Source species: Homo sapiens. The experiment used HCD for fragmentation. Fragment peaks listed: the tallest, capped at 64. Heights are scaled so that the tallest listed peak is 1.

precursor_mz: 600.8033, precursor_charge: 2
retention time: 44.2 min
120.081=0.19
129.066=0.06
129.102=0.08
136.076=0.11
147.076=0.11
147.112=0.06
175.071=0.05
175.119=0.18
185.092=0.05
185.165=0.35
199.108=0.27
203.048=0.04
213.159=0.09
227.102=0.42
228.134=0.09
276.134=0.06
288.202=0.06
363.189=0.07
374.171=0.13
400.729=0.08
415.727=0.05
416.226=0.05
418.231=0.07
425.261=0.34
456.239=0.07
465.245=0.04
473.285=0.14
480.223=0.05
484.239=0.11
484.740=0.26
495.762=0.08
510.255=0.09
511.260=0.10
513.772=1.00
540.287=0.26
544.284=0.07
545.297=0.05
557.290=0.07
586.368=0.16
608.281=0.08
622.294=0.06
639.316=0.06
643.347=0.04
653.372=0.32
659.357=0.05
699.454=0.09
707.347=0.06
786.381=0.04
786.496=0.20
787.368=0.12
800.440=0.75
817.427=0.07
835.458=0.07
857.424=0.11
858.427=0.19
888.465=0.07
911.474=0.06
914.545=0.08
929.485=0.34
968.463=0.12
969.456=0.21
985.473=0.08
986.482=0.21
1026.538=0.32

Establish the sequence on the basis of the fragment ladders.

For precursor m/z 600.8033 and charge 2+: neutral mass 1199.592 Da.

The y ladder begins at 19.018 (water plus a proton) and is read from the C-terminus:
y1 175.119: +156.101 = R
y2 288.202: +113.083 = L/I
y3 425.261: +137.059 = H
y4 540.287: +115.026 = D
y5 653.372: +113.085 = L/I
y6 800.440: +147.068 = F
y7 929.485: +129.045 = E
y8 1026.538: +97.053 = P
MH+ - last y ion: 174.06 = a gap consistent with S + S

From these steps alone: (174.06 Da)PEFLDHLR. L is written for L/I.

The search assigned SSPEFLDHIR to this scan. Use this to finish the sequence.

SS weighs 174.064, for the gap of 174.06.
Total: 1199.593 Da calculated, 1199.592 Da from the precursor.

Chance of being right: 99%
Fragment annotation:
Imm-F	120.081
a2	147.076
b2	175.071
y1	175.119
internal SP	185.092
internal PE-28	199.108
internal PE	227.102
y2	288.202
internal PEF	374.171
y6^2	400.729
y3	425.261
y7-18^2	456.239
y7^2	465.245
y8^2	513.772
y4	540.287
y9^2	557.290
y5	653.372
y6	800.440
y7-18	911.474
y7	929.485
y8	1026.538